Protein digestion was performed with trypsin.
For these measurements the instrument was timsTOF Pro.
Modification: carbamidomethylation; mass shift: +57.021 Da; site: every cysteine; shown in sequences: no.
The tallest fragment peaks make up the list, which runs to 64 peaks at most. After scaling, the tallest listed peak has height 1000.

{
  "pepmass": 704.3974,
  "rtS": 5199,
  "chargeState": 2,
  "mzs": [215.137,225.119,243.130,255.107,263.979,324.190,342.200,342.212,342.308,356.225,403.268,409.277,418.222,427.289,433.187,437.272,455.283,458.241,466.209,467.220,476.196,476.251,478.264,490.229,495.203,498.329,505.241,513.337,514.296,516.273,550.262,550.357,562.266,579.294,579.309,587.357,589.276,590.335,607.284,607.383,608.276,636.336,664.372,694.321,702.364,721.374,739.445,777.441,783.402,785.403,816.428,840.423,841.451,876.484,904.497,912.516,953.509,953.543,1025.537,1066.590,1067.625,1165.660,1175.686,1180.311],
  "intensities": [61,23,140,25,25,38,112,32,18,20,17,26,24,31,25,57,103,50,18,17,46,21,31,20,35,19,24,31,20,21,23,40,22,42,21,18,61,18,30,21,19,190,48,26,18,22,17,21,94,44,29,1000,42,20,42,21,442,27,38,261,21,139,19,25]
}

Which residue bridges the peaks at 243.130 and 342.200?
Difference 99.070, in line with valine (V) (residue mass 99.068).

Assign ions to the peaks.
[(478.264, "y4+"), (579.309, "y5+"), (636.336, "y6+"), (783.402, "y7+"), (840.423, "y8+"), (953.509, "y9+"), (1066.590, "y10+"), (1165.660, "y11+"), (243.130, "b2+"), (342.200, "b3+"), (455.283, "b4+"), (225.119, "b2-H2O+"), (324.190, "b3-H2O+"), (437.272, "b4-H2O+"), (550.357, "b5-H2O+"), (607.383, "b6-H2O+"), (912.516, "b9-H2O+"), (215.137, "a2+"), (427.289, "a4+")]

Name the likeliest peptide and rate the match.
1. EIVLLGFGTMISK, 0.99

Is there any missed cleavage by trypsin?
Missed sites: 0.

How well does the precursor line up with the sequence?
That is an error of -2.9 ppm, since the calculated m/z is 704.3994.